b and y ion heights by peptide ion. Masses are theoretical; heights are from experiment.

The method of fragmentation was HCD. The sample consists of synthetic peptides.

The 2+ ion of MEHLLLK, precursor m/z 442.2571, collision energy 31
- 147.113 (1000) "y1+"
- 260.197 (404) "y2+"
- 261.090 (214) "b2+"
- 312.216 (679) "y5++"
- 312.662 (12) "b5++"
- 373.281 (397) "y3+"
- 376.737 (117) "y6++"
- 398.149 (773) "b3+"
- 486.365 (404) "y4+"
- 511.233 (694) "b4+"
- 623.424 (699) "y5+"
- 624.317 (532) "b5+"
- 737.401 (114) "b6+"
- 752.466 (428) "y6+"

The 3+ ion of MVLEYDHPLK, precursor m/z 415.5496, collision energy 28
- 147.113 (1000) "y1+"
- 231.116 (237) "b2+"
- 260.197 (389) "y2+"
- 357.250 (551) "y3+"
- 386.703 (100) "y6++"
- 494.309 (307) "y4+"
- 507.766 (340) "y8++"
- 557.301 (83) "y9++"
- 609.336 (185) "y5+"
- 772.399 (854) "y6+"
- 901.441 (781) "y7+"
- 1014.525 (127) "y8+"

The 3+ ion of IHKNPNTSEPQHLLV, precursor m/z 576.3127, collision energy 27
- 118.086 (148) "y1+"
- 231.170 (481) "y2+"
- 251.150 (745) "b2+"
- 344.254 (46) "y3+"
- 352.696 (153) "b6++"
- 353.716 (255) "y6++"
- 379.245 (47) "b3+"
- 403.219 (210) "b7++"
- 446.735 (143) "b8++"
- 481.313 (161) "y4+"
- 493.288 (120) "b4+"
- 511.257 (590) "b9++"
- 559.783 (36) "b10++"
- 590.341 (67) "b5+"
- 617.825 (69) "y11++"
- 623.812 (1000) "b11++"
- 692.342 (968) "b12++"
- 704.384 (65) "b6+"
- 706.425 (737) "y6+"
- 738.894 (596) "y13++"
- 748.884 (590) "b13++"
- 805.426 (291) "b14++"
- 805.432 (291) "b7+"
- 807.423 (232) "y14++"
- 835.467 (135) "y7+"
- 892.464 (26) "b8+"
- 922.499 (246) "y8+"
- 1021.506 (85) "b9+"
- 1023.547 (117) "y9+"
- 1234.643 (46) "y11+"
- 1246.617 (42) "b11+"